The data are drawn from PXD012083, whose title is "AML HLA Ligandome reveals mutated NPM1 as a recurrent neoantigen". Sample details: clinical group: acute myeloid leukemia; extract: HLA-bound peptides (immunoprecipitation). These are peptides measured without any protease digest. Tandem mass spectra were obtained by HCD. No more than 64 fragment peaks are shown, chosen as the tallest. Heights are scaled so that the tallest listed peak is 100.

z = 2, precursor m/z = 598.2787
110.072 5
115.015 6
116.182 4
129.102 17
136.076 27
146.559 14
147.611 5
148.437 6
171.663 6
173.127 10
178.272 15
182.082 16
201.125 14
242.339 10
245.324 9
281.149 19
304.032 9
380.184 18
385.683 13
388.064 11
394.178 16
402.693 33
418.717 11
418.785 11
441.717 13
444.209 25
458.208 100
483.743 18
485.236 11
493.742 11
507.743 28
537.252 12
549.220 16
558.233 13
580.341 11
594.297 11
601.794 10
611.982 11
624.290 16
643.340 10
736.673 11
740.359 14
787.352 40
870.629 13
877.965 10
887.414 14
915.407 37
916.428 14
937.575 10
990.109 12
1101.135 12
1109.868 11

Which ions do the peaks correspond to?
y1	182.082
y2	281.149
b4	537.252
b5	624.290
b6	787.352
b6 2+	394.178
b7	915.407
b7 2+	458.208
b8 2+	507.743
a7	887.414
Imm-H	110.072
Imm-Y	136.076

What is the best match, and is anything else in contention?
NERHSYQVY (99%)